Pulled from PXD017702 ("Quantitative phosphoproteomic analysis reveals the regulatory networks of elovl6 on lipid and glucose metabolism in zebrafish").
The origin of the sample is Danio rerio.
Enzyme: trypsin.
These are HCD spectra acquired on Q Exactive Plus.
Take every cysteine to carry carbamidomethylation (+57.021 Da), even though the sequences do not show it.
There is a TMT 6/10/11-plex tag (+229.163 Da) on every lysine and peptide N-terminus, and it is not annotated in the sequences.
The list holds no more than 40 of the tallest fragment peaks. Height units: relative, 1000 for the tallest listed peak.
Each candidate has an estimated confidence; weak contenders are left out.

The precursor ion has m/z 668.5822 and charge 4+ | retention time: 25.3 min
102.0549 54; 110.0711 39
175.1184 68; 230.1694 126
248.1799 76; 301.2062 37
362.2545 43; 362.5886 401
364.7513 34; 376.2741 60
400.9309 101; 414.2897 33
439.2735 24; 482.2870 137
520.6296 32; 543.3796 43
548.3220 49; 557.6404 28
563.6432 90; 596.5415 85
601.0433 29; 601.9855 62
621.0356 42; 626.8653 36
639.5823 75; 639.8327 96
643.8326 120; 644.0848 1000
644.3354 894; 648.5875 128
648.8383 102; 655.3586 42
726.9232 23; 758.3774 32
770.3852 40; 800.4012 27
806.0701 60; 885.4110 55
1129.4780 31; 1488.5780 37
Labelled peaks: imm E = 102.0549, y1 = 175.1184, whole tag = 230.1694, b1 = 301.2062, y5³⁺ = 362.5886, y4²⁺ = 364.7513, y6³⁺ = 400.9309, b2 = 414.2897, y7³⁺ = 439.2735, y8³⁺ = 482.2870, y9³⁺ = 520.6296, y5²⁺ = 543.3796, y10³⁺ = 563.6432, y11³⁺ = 601.9855, parent-H3PO4⁴⁺ = 644.0848, parent-H3PO4⁴⁺ M+1 = 644.3354, b5-H3PO4 = 655.3586, b6-H3PO4 = 770.3852, b7-H3PO4 = 885.4110, b9-H3PO4 = 1129.4780, b12-H3PO4 = 1488.5780
Best hit: ALGS(ph)DDDEDEDDKPVKR (very strong)
Calculated monoisotopic mass: 2670.2994 Da; Precursor error: +0.1 ppm; Bond coverage: 11 of 16; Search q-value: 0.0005; Protein's organism: Danio rerio; Measured neutral mass: 2670.300 Da